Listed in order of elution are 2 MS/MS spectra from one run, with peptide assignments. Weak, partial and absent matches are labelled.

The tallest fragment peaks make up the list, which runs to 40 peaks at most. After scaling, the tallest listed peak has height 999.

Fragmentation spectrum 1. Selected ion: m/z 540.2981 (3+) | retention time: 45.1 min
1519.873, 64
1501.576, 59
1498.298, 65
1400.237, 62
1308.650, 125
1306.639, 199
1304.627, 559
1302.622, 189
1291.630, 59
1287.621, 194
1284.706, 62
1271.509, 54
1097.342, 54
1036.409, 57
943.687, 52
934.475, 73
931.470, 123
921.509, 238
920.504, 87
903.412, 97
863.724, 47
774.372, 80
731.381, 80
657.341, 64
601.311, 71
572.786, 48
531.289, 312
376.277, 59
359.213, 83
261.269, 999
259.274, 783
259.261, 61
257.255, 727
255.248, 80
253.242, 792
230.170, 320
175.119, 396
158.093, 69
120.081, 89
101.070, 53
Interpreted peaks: 101.070 = imm. Q, 158.093 = y1-NH3, 175.119 = y1, 230.170 = whole tag, 359.213 = b1, 531.289 = y4, 774.372 = y6, 903.412 = y7
Best candidate: (+229.16)-EK(+229.16)EQDLQDR
How sure: 0.90

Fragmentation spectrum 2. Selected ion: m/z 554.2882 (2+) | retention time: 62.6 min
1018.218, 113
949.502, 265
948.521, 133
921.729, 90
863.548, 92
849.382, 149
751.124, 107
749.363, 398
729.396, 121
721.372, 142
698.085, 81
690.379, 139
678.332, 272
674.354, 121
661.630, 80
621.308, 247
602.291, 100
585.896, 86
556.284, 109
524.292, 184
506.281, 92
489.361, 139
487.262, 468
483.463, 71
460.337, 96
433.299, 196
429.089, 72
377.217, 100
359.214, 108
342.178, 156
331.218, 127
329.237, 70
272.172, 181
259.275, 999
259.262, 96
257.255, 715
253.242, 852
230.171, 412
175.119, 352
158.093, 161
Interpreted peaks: none
Best candidate: unknown

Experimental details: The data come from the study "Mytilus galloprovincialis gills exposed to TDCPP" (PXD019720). The origin of the sample is Mytilus galloprovincialis. Conditions of this sample: run type: fraction series; material: gills; mixed conditions: control, solvent control (acetone) and TDCPP 10 µg/L at 7 and 28 days; extract: high pH reversed-phase peptide fraction; fraction: fraction 1. Digestion protease: trypsin. Instrument = LTQ Orbitrap Elite.